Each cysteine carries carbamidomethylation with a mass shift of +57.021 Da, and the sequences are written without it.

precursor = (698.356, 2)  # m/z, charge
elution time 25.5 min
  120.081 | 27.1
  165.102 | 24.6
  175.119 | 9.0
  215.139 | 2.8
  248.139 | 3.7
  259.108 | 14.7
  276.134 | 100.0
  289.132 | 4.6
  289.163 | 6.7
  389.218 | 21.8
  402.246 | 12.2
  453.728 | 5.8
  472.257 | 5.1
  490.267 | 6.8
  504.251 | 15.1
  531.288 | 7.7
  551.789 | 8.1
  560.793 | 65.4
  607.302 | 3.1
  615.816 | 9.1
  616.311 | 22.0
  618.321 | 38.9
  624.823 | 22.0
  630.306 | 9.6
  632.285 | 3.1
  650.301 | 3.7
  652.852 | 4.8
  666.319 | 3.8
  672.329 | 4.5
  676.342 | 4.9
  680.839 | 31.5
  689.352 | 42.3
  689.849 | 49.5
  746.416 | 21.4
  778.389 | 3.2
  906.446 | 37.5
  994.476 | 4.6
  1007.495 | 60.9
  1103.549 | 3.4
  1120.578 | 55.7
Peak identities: {"120.081": "F immonium", "175.119": "y1", "215.139": "int(LT)", "248.139": "a2", "259.108": "b2-NH3", "276.134": "b2", "289.132": "int(CK)", "289.163": "y2", "389.218": "b3", "402.246": "y3", "453.728": "y7++", "472.257": "b4-H2O", "490.267": "b4", "504.251": "y8++", "531.288": "y4", "551.789": "y9-H2O++", "560.793": "y9++", "615.816": "y10-H2O++", "616.311": "y10-NH3++", "618.321": "y5", "624.823": "y10++", "632.285": "b5-H2O", "650.301": "b5", "689.352": "precursor-H2O++", "689.849": "precursor-NH3++", "746.416": "y6", "778.389": "b6", "906.446": "y7", "994.476": "b8", "1007.495": "y8", "1103.549": "y9-NH3", "1120.578": "y9"}
Sequence: FQLTCKSEINR
Match confidence: near certain, 99%
Share of listed intensity explained: 89%; Neutral mass: 1394.697 Da; Order not fixed by the main ion series: none

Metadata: Recorded for this sample: run type: standard. Note that fragmentation was by HCD. Material: synthetic peptides.